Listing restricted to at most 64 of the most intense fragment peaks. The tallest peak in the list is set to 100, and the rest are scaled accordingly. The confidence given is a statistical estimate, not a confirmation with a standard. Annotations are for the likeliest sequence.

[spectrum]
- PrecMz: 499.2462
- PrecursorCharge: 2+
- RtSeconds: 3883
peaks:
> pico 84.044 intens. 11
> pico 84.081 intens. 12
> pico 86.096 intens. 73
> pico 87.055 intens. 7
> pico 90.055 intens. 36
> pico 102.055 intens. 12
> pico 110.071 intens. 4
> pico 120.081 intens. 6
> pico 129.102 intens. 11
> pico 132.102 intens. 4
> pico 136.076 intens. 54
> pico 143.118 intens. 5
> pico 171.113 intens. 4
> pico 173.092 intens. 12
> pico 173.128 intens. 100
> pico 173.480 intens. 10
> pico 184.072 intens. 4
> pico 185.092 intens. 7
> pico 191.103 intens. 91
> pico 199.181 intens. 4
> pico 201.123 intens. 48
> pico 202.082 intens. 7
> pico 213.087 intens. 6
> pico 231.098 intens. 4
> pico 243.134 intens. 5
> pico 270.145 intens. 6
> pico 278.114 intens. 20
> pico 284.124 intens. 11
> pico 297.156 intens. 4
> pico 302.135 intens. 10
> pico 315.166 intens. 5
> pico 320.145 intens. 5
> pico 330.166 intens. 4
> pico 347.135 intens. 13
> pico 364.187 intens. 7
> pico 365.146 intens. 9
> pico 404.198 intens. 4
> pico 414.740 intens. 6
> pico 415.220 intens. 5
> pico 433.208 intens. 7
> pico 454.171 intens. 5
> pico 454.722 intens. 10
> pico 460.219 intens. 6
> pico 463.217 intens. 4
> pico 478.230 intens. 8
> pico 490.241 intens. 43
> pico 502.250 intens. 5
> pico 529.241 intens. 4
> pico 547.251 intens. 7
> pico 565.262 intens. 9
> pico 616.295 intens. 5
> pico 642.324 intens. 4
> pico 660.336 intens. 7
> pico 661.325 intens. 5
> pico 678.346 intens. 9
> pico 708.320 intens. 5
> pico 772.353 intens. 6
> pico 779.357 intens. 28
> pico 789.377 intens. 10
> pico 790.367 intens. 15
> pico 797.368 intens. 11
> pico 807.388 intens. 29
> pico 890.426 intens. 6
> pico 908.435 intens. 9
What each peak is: 90.055 = y1 +A, 191.103 = y2 +T, 320.145 = y3 +E, 797.368 = y7, 201.123 = b2 +SL, 364.187 = b3 +Y, 478.230 = b4 +N, 565.262 = b5 +S, 678.346 = b6 +L, 807.388 = b7 +E, 908.435 = b8 +T, 173.092 = y2-H2O, 302.135 = y3-H2O, 415.220 = y4-H2O, 502.250 = y5-H2O, 616.295 = y6-H2O, 779.357 = y7-H2O, 460.219 = b4-H2O, 547.251 = b5-H2O, 660.336 = b6-H2O, 661.325 = b6-NH3, 789.377 = b7-H2O, 790.367 = b7-NH3, 890.426 = b8-H2O, 173.128 = a2, 490.241 = prec-H2O²⁺, 184.072 = internal-NS-H2O, 202.082 = internal-NS, 213.087 = internal-ET-H2O, 231.098 = internal-ET, 243.134 = internal-LE, 278.114 = internal-YN, 297.156 = internal-NSL-H2O, 315.166 = internal-NSL, 330.166 = internal-SLE, 347.135 = internal-YNS-H2O, 365.146 = internal-YNS, 84.044 = E-H2O immonium, 86.096 = L/I immonium, 87.055 = N immonium, 102.055 = E immonium, 136.076 = Y immonium
Suggested sequence: SLYNSLETA - 0.99
PTMs: none
Elemental formula: C43H68N10O17
Precursor error: +1.5 ppm
Matched intensity: 85%
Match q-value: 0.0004
Species: Homo sapiens

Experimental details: Taxonomy: Homo sapiens. No enzymatic digestion preceded the measurement of these peptides. Fragmentation was carried out by HCD, with Orbitrap Fusion as the instrument.